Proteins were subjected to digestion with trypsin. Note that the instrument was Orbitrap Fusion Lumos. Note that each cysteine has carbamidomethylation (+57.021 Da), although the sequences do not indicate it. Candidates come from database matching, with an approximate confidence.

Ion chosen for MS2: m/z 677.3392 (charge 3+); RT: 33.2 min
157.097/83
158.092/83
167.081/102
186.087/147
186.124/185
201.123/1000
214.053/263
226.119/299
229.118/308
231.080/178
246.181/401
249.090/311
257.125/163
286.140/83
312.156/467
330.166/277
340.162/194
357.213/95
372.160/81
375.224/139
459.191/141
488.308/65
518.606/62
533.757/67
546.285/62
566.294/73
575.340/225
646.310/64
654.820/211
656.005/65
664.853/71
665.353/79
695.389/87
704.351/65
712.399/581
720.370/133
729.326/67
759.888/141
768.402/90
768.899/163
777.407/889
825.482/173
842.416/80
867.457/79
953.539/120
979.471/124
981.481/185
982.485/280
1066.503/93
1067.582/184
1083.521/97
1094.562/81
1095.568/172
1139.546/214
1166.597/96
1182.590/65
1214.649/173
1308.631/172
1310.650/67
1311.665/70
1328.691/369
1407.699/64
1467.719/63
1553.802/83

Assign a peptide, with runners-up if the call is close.
#1 DITM(ox)PQNFNQIHSIEVK	confident, 99%

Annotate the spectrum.
a(2) 201.123
y(13)(2+) 777.407
y(6) 712.399
b(3)-H2O 312.156
y(2) 246.181
y(11) 1328.691
int(TM(ox)) 249.090
b(2) 229.118
int(PQ) 226.119
b(3) 330.166
y(5) 575.340
int(PQN) 340.162
y(9) 1067.582
int(TM(ox)-H2O) 231.080
y(7) 825.482
y(10) 1214.649
y(13)-NH3(2+) 768.899
b(4)-H2O 459.191
y(3) 375.224
y(12)-NH3(2+) 720.370
y(8) 953.539
y(3)-H2O 357.213
y(13)-H2O(2+) 768.402
y(13) 1553.802
y(14)-NH3(2+) 842.416
y(11)(2+) isotope 665.353
y(11)(2+) 664.853
y(11)-NH3 1311.665
int(PQNFNQ) 729.326
y(4) 488.308
parent-CH4SO(3+) 656.005

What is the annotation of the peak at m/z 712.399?
The ion at m/z 712.399 is y(6), corresponding to the last 6 residues (HSIEVK), charge 1+.

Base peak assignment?
Peak m/z 201.123 -> a(2): the first 2 residues (DI), charge 1+, minus CO.

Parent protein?
Uncharacterized protein (Fjoh_2067, A5FI73), residues 1094 to 1110.